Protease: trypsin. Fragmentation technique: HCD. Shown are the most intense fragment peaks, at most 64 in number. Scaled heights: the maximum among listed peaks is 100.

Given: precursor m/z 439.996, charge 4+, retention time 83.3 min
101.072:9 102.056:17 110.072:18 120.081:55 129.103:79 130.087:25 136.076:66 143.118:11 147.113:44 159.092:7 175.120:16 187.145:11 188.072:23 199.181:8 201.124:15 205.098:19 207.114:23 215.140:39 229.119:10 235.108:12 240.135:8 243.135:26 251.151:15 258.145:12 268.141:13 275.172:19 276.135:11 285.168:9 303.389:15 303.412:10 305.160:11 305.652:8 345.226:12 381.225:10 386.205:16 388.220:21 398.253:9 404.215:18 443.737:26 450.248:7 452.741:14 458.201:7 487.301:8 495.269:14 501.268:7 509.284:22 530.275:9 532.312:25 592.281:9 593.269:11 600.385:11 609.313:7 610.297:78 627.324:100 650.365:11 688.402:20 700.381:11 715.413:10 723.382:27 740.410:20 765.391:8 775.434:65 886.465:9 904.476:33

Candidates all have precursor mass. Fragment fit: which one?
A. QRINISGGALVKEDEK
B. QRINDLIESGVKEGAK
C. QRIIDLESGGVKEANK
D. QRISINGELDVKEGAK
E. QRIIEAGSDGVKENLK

Candidate B. b and y ions with a match: 3 for A, 14 for B, 4 for C, 6 for D and 4 for E.

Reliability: 0.99
Annotation: 147.113: y_1; 275.172: y_3; 404.215: y_4; 532.312: y_5; 688.402: y_7; 775.434: y_8; 388.220: y_8++; 904.476: y_9; 452.741: y_9++; 509.284: y_10++; 285.168: b_2; 398.253: b_3; 627.324: b_5; 740.410: b_6; 129.103: y_1-H2O; 130.087: y_1-NH3; 201.124: y_2-NH3; 258.145: y_3-NH3; 386.205: y_4-H2O; 886.465: y_9-H2O; 443.737: y_9-H2O++; 268.141: b_2-NH3; 381.225: b_3-NH3; 495.269: b_4-NH3; 609.313: b_5-H2O; 610.297: b_5-NH3; 305.160: b_5-H2O++; 305.652: b_5-NH3++; 723.382: b_6-NH3; 101.072: a_1; 215.140: internal IE-CO; 229.119: internal DL; 243.135: internal IE; 102.056: imm E